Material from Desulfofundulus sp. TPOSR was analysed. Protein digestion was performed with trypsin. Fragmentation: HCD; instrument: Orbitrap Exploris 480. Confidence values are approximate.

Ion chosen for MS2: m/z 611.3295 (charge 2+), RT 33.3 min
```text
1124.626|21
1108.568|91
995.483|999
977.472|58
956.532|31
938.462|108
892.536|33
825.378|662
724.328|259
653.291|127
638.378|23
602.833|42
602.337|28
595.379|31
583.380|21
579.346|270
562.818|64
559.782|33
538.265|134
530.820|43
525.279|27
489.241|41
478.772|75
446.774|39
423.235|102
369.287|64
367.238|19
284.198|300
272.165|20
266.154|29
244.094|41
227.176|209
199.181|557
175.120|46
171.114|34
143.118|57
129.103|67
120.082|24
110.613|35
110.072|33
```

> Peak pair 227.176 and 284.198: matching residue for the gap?
Delta = 57.022; match: glycine (G) (residue mass 57.021).

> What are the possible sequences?
* LLGLTADDFTR	confident

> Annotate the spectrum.
m/z 120.082: imm. F
m/z 143.118: LG-CO internal
m/z 171.114: LG internal
m/z 175.120: y1
m/z 199.181: a2
m/z 227.176: b2
m/z 284.198: b3
m/z 423.235: y3
m/z 489.241: y9-H2O^2
m/z 538.265: y4
m/z 653.291: y5
m/z 724.328: y6
m/z 825.378: y7
m/z 938.462: y8
m/z 977.472: y9-H2O
m/z 995.483: y9
m/z 1108.568: y10

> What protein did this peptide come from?
Nuclease SbcCD subunit C (SAMN02745219_01960, A0A1M6HAC5, Desulfofundulus thermosubterraneus), residues 137 to 147.

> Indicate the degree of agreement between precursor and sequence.
Taking 611.3273 as the calculated m/z, the error equals +3.6 ppm.